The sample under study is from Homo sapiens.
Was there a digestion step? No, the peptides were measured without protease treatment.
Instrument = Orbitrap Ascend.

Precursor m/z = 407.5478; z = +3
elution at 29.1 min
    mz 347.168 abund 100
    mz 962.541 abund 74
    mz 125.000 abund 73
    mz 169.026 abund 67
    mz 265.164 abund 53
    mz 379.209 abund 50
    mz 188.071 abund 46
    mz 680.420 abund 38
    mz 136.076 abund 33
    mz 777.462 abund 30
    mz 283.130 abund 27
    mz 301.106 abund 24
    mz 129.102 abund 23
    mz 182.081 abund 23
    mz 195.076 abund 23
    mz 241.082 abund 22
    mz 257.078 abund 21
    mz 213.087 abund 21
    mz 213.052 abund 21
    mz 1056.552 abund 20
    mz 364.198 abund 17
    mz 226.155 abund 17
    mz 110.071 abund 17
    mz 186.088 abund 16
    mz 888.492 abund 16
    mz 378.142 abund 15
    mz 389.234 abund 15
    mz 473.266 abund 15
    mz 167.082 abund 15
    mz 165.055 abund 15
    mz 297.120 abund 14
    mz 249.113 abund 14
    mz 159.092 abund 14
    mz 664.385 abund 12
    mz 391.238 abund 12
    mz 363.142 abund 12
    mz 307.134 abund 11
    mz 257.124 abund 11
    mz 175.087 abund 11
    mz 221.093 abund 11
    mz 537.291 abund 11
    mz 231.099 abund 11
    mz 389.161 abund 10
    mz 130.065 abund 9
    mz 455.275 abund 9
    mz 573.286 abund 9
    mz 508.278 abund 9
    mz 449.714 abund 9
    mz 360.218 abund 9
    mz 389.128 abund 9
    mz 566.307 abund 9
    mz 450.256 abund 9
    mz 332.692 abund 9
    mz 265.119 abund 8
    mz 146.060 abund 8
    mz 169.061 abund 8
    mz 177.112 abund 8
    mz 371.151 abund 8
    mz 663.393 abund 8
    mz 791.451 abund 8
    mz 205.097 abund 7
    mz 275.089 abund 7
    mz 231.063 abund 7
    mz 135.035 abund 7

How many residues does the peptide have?
10 amino acid residues.

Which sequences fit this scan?
1) EEGQLRPKTY | 99%

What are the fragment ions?
962.541 y8, 136.076 imm Y, 777.462 y6, 283.130 y2, 182.081 y1, 241.082 b2-H2O, 888.492 y7-NH3, 389.234 y6++, 473.266 y8-NH3++, 664.385 y5, 537.291 y9-H2O++, 231.099 a2, 455.275 int. GQLR, 508.278 y4, 332.692 y5++, 265.119 y2-H2O

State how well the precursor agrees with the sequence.
Since the calculated m/z is 407.5472, the error works out to +1.5 ppm.

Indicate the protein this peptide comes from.
DDB1- and CUL4-associated factor 15 (DCAF15, Q66K64), residues 504 to 513.